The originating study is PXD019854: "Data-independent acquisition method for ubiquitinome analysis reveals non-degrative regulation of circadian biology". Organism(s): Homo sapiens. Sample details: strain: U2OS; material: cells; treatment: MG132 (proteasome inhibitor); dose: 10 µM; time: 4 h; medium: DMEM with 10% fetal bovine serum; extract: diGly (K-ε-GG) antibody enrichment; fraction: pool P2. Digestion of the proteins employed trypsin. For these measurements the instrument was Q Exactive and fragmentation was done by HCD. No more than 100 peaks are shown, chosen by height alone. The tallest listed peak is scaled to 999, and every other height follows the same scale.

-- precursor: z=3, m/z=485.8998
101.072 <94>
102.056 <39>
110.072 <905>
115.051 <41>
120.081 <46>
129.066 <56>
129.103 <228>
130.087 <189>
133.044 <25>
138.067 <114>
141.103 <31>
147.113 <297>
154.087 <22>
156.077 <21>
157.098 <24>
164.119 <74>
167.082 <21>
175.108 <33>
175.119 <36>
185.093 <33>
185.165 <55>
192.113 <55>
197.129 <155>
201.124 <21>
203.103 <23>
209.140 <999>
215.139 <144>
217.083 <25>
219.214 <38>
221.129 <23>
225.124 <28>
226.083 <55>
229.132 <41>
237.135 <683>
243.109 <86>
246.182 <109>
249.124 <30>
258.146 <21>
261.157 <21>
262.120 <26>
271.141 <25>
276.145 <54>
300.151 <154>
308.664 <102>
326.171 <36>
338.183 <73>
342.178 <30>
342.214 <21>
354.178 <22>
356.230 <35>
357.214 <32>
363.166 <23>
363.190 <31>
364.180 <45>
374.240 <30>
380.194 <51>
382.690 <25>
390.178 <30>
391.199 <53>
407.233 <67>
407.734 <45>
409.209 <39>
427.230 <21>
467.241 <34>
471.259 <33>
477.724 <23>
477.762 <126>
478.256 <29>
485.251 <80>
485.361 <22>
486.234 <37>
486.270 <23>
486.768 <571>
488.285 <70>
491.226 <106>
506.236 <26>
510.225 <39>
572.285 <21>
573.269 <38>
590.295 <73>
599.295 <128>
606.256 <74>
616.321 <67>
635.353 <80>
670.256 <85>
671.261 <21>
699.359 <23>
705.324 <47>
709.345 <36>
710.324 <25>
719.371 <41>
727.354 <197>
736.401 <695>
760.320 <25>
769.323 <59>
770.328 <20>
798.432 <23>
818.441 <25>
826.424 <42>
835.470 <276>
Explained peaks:
ion	m/z
y(1)	147.11
y(3)	363.19
y(4)	510.23
y(5)	670.26
y(6)	769.32
y(7)^2	506.24
y(1)-H2O	129.10
y(1)-NH3	130.09
y(2)-H2O	258.15
y(5)-CH4SO	606.26
y(6)-CH4SO	705.32
b(2)-H2O	225.12
b(3)-H2O	326.17
a(1)	102.06
a(2)	215.14
Imm-C(cam)	133.04
y(5)+i	671.26
y(6)+i	770.33
Peptide candidates: {"EITTK[GG]VC[Carbamidomethyl]M[Oxidation]SEK": 0.90}
Modified residues: a diglycine remnant of ubiquitin on K5, carbamidomethylation on C7 and oxidation on M8 | Explained intensity: 15% | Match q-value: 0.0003 | Taxon: Homo sapiens | Observed mass: 1454.678 Da
Probable co-eluting peptide: HVTFNQVK/2 at m/z 486.77, with b(2) 237.14, y(2) 246.18, b(3) 338.18, y(3) 374.24, b(4) 485.25, y(4) 488.29, b(5) 599.30, y(5) 635.35, b(6) 727.35, y(6) 736.40, b(7) 826.42, y(7) 835.47